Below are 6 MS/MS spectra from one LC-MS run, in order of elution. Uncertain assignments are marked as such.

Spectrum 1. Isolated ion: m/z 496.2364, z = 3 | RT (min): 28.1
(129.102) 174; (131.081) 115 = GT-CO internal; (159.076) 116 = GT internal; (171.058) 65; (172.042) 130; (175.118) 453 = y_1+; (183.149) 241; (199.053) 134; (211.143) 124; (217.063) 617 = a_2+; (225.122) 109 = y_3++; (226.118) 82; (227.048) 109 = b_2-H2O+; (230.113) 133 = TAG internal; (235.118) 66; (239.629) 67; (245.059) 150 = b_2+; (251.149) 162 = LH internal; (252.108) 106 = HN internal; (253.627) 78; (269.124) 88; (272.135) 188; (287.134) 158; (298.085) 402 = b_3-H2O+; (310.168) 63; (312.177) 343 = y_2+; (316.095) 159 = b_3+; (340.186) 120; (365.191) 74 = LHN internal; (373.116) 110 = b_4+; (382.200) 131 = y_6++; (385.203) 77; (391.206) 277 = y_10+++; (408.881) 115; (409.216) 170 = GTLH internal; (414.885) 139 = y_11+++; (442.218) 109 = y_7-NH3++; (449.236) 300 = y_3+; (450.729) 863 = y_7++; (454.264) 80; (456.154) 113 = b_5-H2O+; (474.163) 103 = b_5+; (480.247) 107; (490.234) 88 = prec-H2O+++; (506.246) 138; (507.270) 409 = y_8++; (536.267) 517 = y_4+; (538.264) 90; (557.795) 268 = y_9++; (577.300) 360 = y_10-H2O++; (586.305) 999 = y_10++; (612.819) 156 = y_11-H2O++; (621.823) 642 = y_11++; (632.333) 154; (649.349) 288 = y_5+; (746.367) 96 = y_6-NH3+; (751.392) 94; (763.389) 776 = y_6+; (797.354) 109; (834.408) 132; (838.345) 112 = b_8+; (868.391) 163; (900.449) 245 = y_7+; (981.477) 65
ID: C(pyrocam)TAGTLHNLSHHR
Confidence: 0.75
Alternatives: another sequence or form [0.25]
Measured neutral mass: 1485.687 Da

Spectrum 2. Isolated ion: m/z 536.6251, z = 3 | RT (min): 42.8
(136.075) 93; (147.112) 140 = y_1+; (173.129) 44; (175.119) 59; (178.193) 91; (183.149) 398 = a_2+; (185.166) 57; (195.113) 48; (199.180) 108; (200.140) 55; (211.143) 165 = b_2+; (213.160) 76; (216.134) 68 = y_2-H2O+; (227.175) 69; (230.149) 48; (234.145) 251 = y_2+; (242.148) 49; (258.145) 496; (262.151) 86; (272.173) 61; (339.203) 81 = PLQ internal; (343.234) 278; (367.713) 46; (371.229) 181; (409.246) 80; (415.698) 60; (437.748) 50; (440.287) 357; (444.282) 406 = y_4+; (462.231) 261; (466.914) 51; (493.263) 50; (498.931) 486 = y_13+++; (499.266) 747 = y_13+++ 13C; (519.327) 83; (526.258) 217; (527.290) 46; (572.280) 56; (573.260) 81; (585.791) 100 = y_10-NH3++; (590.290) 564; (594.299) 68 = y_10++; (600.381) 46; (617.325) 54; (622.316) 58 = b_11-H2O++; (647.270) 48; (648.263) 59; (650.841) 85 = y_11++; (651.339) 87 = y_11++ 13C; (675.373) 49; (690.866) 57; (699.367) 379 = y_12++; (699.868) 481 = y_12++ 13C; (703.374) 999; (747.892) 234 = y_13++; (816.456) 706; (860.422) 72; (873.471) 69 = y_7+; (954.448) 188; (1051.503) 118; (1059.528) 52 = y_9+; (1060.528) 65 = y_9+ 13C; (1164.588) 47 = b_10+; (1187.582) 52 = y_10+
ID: IPPLQADK(cam)EDPISK
Confidence: 0.50
Alternatives: IPPLQADKE(cam)DPISK [0.15]; IPPLQADKED(cam)PISK [0.05]; another sequence or form [0.30]
Measured neutral mass: 1606.853 Da

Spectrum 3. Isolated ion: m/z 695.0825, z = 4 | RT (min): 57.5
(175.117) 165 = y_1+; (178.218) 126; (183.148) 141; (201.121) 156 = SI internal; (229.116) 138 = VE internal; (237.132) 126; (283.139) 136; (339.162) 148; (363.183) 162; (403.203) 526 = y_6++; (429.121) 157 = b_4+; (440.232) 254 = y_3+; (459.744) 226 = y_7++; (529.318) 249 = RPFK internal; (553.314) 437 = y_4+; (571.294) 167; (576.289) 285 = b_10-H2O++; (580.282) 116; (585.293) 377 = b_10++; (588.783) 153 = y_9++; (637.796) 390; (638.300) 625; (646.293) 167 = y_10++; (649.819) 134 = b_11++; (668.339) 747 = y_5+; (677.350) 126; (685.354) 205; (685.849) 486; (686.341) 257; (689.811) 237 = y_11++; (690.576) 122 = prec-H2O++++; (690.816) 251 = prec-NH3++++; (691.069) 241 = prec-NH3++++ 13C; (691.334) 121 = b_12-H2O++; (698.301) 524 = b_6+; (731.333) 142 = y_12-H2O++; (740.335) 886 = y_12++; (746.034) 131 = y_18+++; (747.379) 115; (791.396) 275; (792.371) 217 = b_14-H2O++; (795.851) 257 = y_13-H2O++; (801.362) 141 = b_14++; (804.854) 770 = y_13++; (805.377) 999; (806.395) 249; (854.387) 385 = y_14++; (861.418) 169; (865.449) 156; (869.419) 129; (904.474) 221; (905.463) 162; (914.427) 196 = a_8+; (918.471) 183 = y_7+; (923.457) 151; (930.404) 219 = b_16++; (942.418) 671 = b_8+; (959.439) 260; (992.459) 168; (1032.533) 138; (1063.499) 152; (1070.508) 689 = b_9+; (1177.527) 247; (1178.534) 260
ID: (pyro)-EDDSIRPFKVETSDEEIHDLHQR
Confidence: 0.65
Alternatives: another sequence or form [0.35]
Measured neutral mass: 2776.301 Da

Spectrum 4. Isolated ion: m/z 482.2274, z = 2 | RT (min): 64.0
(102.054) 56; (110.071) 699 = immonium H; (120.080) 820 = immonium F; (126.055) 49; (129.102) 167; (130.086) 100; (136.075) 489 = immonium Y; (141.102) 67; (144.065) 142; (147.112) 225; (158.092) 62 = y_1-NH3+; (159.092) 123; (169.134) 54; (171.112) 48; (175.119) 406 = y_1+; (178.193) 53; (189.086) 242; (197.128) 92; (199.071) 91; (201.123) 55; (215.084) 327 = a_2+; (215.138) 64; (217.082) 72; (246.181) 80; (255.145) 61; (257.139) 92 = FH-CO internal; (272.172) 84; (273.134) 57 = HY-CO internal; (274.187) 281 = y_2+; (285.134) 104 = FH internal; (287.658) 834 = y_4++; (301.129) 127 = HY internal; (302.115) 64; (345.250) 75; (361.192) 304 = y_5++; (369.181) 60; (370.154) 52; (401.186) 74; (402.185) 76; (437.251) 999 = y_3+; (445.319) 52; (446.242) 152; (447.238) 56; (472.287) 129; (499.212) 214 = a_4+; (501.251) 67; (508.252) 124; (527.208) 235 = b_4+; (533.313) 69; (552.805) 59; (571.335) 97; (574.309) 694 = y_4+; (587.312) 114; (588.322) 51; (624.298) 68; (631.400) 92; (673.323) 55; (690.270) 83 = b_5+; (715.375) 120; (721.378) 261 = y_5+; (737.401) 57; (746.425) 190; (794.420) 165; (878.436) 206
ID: C(pyrocam)VFHYVR
Confidence: 0.75
Alternatives: another sequence or form [0.25]
Measured neutral mass: 962.440 Da

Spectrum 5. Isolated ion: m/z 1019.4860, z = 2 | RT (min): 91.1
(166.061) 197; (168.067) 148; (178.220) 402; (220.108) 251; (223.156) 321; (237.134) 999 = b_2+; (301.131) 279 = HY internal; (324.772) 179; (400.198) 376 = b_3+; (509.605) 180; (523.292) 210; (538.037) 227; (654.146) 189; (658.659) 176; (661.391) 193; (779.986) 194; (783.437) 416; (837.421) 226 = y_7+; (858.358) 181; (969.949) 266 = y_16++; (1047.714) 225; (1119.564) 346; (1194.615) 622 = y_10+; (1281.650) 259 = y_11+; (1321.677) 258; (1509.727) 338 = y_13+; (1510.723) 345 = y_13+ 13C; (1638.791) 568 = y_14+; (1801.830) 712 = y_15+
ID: VHYENNSPFLTITS(fo)MTR
Confidence: 0.15
Alternatives: VHYENNSPFLT(fo)ITSMTR [0.10]; VHYENNSPFLTIT(fo)SMTR [0.05]; VHYENNSPFLTITSMT(fo)R [0.05]; another sequence or form [0.65]
Measured neutral mass: 2036.957 Da

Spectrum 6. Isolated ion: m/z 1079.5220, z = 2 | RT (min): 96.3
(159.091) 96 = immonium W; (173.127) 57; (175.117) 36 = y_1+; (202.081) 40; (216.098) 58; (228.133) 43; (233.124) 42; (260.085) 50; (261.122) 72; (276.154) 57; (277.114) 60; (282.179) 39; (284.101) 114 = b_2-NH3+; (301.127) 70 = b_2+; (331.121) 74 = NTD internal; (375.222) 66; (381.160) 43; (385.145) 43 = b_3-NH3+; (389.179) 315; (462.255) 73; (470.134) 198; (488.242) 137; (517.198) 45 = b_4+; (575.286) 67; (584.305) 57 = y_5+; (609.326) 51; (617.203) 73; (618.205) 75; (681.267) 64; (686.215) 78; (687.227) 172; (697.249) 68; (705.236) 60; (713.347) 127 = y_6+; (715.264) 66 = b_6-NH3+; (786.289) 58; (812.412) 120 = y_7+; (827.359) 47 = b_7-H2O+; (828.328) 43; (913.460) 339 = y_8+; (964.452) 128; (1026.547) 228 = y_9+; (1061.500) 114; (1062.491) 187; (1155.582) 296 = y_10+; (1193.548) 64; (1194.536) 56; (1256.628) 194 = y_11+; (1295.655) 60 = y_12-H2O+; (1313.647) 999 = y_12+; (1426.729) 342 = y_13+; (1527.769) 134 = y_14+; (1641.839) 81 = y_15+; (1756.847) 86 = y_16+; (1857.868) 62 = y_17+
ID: WNTDNTLGTEITVED(-h2o)QLAR
Confidence: 0.85
Alternatives: another sequence or form [0.15]
Modifications: dehydration on D15
Precursor mass error: -2.0 ppm
Measured neutral mass: 2157.029 Da
Order taken from the database: W1-N2, D15-A18

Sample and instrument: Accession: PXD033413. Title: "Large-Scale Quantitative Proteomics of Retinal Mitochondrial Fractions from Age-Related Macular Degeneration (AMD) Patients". Organism: Homo sapiens. Conditions of this sample: material: retinal pigment epithelium, organelle-enriched fraction; clinical group: no AMD (Minnesota Grading System stage 1). The proteins underwent trypsin digestion. Note that the instrument was Orbitrap Fusion Lumos.